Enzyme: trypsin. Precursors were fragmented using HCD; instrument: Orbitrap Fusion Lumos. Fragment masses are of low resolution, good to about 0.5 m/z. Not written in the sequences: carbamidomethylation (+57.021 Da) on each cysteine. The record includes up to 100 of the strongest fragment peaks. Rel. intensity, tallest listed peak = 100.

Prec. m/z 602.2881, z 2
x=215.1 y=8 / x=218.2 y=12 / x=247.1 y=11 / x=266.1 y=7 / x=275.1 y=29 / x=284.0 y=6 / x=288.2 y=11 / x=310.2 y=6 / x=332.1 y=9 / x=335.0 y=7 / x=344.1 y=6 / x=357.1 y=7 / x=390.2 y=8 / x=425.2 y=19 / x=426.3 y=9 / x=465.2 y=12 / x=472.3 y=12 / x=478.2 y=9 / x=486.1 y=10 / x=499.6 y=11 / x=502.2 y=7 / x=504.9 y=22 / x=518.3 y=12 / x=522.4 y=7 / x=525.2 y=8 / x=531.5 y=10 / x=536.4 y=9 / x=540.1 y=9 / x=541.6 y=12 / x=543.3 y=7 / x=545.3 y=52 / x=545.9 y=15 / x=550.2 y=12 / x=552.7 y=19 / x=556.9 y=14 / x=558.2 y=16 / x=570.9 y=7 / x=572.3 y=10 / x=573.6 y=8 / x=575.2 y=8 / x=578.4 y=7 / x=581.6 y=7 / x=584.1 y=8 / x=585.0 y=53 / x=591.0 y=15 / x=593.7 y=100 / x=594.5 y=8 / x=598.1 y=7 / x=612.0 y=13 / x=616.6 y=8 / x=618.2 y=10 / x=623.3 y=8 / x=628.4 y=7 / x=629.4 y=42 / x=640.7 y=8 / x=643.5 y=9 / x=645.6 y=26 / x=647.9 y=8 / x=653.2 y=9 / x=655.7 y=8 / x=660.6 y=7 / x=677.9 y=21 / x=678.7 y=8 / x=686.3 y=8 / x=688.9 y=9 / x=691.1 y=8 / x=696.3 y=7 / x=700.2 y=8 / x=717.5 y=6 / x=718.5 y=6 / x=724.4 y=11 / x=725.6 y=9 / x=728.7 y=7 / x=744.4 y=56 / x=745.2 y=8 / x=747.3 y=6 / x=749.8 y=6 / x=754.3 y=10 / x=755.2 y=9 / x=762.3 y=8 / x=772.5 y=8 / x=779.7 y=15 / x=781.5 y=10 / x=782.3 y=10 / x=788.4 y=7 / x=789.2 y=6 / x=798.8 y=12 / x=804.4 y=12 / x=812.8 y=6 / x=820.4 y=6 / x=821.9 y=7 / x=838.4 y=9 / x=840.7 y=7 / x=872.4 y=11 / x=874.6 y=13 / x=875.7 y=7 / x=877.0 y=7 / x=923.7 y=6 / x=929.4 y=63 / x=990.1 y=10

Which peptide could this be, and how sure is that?
  NCGKDGFHLR, high, 99%

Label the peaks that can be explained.
288.2 -> y2 | 425.2 -> y3 | 572.3 -> y4 | 629.4 -> y5 | 744.4 -> y6 | 872.4 -> y7 | 929.4 -> y8 | 465.2 -> y8 2+ | 545.3 -> y9 2+ | 275.1 -> b2 | 332.1 -> b3 | 575.2 -> b5 | 558.2 -> b5-NH3 | 762.3 -> b7-NH3 | 247.1 -> a2 | 593.7 -> parent-H2O 2+ | 745.2 -> y6 isotope

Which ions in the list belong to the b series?
b2, b3 and b5.

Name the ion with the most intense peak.
Peak m/z 593.7 -> parent-H2O 2+: the whole peptide after loss of water.

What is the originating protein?
Large ribosomal subunit protein uL16 (rpl-10L, Q09533), residues 79 to 88.